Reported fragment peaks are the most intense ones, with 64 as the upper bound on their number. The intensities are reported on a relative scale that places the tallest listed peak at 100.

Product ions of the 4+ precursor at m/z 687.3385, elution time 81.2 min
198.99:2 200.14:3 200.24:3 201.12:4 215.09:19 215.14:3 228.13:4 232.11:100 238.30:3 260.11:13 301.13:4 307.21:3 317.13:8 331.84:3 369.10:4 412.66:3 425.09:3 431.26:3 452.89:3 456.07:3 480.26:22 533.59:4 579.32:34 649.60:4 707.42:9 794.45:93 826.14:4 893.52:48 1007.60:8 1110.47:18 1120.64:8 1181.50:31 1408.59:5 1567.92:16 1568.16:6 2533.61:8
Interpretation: C[+57.0215]VGLC[+57.0215]MDRYVDAWNLVSKVFASR
Estimated probability: 0.90
Mods: carbamidomethylation on C1 and carbamidomethylation on C5
Chemical formula: C120H188N34O34S3
Monoisotopic mass: 2745.3189 Da
Mass error: +2.2 ppm
Explained intensity: 68%
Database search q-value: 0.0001
Source protein: Mitochondrial import inner membrane translocase subunit (G4VKK3)
Measured neutral mass: 2745.325 Da
Order not shown by the fragments: C1-V2, L4-W13, N14-L15, F20-R23
Peak labels: y4 480.26, y5 579.32, y6 707.42, y7 794.45, y8 893.52, y10 1120.64, b2 260.11, b3 317.13, a2 232.11, int. NL-CO 200.14, int. NL 228.13, int. WN 301.13

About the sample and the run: Species of origin: Schistosoma mansoni. Enzyme used for proteolysis: trypsin.